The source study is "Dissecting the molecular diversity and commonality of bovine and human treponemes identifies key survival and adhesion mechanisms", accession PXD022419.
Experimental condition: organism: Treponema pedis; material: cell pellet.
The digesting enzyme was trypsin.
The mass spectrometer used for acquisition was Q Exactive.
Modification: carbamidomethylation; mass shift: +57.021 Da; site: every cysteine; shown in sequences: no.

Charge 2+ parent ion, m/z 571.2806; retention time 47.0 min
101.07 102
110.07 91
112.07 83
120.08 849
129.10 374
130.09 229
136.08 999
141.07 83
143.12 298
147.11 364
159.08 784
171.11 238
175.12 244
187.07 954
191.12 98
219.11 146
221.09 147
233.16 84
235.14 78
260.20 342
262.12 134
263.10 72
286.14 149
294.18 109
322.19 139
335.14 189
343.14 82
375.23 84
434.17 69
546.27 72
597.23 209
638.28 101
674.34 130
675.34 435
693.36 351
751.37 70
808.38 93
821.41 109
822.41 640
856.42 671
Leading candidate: DAVYGNFDLK
Chance of being right: 0.99
Mods: none; Elemental formula: C52H76N12O17; Calculated monoisotopic mass: 1140.5451 Da; Precursor mass error: +1.3 ppm; Bond coverage: 6 of 9; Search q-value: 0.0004; Precursor neutral mass: 1140.547 Da; Residues whose order the peaks leave open: D1-A2, G5-F7
Matched peaks: 136.08 (imm. Y), 187.07 (b2), 120.08 (imm. F), 159.08 (a2), 856.42 (y7), 675.34 (y6-H2O), 129.10 (y1-H2O), 147.11 (y1), 693.36 (y6), 260.20 (y2), 143.12 (internal AV-CO), 171.11 (internal AV), 130.09 (y1-NH3), 335.14 (internal YGN), 286.14 (b3), 221.09 (internal YG), 262.12 (internal NF), 375.23 (y3), 263.10 (internal FD), 434.17 (internal GNFD)